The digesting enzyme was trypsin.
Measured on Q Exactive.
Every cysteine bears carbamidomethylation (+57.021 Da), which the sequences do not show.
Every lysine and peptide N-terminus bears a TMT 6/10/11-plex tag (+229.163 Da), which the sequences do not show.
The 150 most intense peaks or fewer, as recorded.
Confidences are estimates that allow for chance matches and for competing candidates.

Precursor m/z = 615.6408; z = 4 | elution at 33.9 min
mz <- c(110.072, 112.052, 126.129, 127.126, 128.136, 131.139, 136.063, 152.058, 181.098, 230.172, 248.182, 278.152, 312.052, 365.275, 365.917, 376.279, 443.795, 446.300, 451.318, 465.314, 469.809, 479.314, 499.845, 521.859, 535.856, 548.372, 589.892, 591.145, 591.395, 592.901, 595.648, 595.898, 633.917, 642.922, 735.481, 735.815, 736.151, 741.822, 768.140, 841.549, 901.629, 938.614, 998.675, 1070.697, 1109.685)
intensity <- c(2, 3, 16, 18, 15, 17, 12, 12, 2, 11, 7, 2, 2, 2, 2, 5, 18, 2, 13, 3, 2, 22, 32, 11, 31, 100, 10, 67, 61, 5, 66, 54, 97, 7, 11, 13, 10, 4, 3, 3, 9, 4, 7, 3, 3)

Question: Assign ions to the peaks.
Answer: y1 +K at 376.28, y4 +PAK at 901.63, y4(2+) at 451.32, y5 +P at 998.68, y5(2+) at 499.85, y6(2+) +P at 548.37, y6(3+) at 365.92, b4(2+) at 443.80, b5(2+) +A at 479.31, b6 +I at 1070.70, b6(2+) at 535.86, y7-H3PO4(2+) at 589.89, b8-H3PO4(2+) at 633.92, precursor-H3PO4(4+) at 591.15, whole tag at 230.17, reporter at 126.13, reporter at 127.13, reporter at 128.14, reporter at 131.14, precursor-H3PO4(4+) 13C at 591.40

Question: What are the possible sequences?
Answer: GKLEAIIT(ph)PPPAKK (prob. 99%)

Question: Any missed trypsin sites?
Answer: 2 missed: after K2 and K13.

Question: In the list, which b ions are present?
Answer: b4, b5 and b6.

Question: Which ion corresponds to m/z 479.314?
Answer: m/z 479.314 is due to b5(2+), that is, the first 5 residues (GKLEA), charge 2+.

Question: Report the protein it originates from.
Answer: Core histone macro-H2A.1 (MACROH2A1, O75367), residues 122 to 135.